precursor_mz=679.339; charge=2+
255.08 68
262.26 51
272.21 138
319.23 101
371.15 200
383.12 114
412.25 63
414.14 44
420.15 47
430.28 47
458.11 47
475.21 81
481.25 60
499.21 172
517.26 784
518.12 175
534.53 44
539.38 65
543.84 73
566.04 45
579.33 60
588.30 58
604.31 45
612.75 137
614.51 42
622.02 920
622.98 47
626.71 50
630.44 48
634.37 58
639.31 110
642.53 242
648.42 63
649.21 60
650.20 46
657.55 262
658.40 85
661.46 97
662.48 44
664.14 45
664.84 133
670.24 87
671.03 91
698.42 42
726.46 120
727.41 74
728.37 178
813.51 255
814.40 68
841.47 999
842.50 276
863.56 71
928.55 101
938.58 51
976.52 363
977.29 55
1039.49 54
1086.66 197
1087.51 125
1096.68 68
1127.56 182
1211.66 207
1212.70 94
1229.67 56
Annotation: {"y2 +DK": 262.26, "y3 +G": 319.23, "y4 +T": 420.15, "y5 +P": 517.26, "y6 +L": 630.44, "y12": 1086.66, "y12 2+": 543.84, "y13 2+ +R": 622.02, "b2 +DR": 272.21, "b8": 728.37, "b9 +L": 841.47, "b10 +P": 938.58, "b11 +T": 1039.49, "b12 +G": 1096.68, "b13 +D": 1211.66, "b2-NH3": 255.08, "b7-H2O": 639.31, "a9": 813.51, "prec-H2O 2+": 670.24, "y5 iso1": 518.12, "b9 iso1": 842.50, "y12 iso1": 1087.51, "b13 iso1": 1212.70}
ID: DRPGSGSALPTGDK
Probability correct: 99%
Next best: nothing close
Modified residues: none
Protein match: Corneodesmosin (Cdsn, Q7TPC1)
Position in protein: 210-223
Protein's organism: Mus musculus
Neutral mass: 1356.663 Da

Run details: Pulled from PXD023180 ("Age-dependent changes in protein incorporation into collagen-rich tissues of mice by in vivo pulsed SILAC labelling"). The origin of the sample is Mus musculus. Digested with trypsin. How were the ions fragmented? By CID. Fragment m/z values are accurate only to about 0.5.